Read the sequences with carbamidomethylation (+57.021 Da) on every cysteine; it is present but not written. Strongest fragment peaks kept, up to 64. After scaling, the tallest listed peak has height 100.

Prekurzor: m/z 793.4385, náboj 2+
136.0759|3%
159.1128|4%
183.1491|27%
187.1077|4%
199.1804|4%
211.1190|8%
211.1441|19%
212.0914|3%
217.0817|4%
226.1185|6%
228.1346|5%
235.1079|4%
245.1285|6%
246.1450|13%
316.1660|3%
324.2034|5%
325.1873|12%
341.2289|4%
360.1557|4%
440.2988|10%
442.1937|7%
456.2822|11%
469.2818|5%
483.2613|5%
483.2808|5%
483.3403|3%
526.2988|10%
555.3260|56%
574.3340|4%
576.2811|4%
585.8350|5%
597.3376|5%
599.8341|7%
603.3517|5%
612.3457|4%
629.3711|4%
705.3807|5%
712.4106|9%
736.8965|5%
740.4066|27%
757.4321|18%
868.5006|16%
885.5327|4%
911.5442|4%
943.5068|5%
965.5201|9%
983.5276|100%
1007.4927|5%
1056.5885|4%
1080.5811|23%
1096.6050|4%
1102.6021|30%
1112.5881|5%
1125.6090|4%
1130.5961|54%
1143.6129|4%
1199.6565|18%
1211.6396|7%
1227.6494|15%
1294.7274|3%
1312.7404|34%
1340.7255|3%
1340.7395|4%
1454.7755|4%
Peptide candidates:
* ARIVDGQKDFPINL, confident, 99%
Molecular formula: C71H116N20O21 | Calculated monoisotopic mass: 1584.8624 Da | Mass error: +0.0 ppm | Matched intensity: 73% | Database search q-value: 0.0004 | Termini: one end was not made by the enzyme
Annotated peaks: 246.1450 y2 +NL, 456.2822 y4 +PI, 603.3517 y5 +F, 341.2289 b3 +ARI, 440.2988 b4 +V, 555.3260 b5 +D, 612.3457 b6 +G, 740.4066 b7 +Q, 868.5006 b8 +K, 983.5276 b9 +D, 1130.5961 b10 +F, 1227.6494 b11 +P, 1340.7255 b12 +I, 1454.7755 b13 +N, 228.1346 y2-18, 211.1190 b2-17, 324.2034 b3-17, 965.5201 b9-18, 483.2613 b9-18^2, 1112.5881 b10-18, 712.4106 a7, 1102.6021 a10, 1199.6565 a11, 1312.7404 a12, 183.1491 internal-PI-28, 211.1441 internal-PI, 245.1285 internal-FP, 325.1873 internal-PIN, 360.1557 internal-DFP

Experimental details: This one is from Caenorhabditis elegans. Conditions of this sample: strain: syp-4::ha(ie29); gfp::cosa-1(meIs8); genotype: HA-tagged SYP-4, GFP-tagged COSA-1; material: meiotic nuclei from germline; time: young adult (48 hours after L1); medium: peptone-enriched nematode growth medium with E. coli OP50; treatment: bait: anti-HA antibody (SYP-4::HA); extract: anti-HA immunoprecipitation, in-gel digestion. The protease here was chymotrypsin.